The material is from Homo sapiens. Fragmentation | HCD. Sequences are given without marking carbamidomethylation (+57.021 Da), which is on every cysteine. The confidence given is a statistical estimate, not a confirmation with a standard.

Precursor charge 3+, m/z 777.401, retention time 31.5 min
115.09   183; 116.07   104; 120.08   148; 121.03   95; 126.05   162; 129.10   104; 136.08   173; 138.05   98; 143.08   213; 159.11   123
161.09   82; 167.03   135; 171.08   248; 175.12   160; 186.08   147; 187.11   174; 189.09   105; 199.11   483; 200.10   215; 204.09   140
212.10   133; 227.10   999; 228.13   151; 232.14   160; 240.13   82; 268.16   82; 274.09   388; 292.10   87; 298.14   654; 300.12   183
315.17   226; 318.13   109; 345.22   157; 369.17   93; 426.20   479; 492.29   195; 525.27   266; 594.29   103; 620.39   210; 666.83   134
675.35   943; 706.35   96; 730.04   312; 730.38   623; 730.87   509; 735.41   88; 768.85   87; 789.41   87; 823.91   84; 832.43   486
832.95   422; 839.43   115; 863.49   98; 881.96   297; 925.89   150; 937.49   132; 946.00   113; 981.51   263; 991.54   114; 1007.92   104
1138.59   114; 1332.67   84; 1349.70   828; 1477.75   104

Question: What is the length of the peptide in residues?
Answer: Number of residues: 21.

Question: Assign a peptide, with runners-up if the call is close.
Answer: AAPEAQVSVQPNFQQDKFLGR
Estimated probability: 99%
Other contenders: nothing close

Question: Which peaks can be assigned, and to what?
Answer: 115.09 = a2+, 120.08 = F immonium, 143.08 = b2+, 159.11 = int(VS-CO), 175.12 = y1+, 187.11 = int(VS), 199.11 = int(PE-CO), 200.10 = int(AQ), 212.10 = int(PN), 227.10 = int(PE), 228.13 = int(QV), 232.14 = y2+, 240.13 = b3+, 298.14 = int(APE), 315.17 = int(QVS), 345.22 = y3+, 369.17 = b4+, 426.20 = int(PEAQ), 492.29 = y4+, 525.27 = int(PEAQV), 620.39 = y5+, 666.83 = y11-NH3++, 675.35 = y11++, 730.04 = y19+++, 730.38 = y12-H2O++, 730.87 = y12-NH3++, 735.41 = y6+, 823.91 = y14-NH3++, 832.43 = y14++, 881.96 = y15++, 937.49 = y16-NH3++, 946.00 = y16++, 991.54 = y8+, 1138.59 = y9+, 1332.67 = y11-NH3+, 1349.70 = y11+, 1477.75 = y12+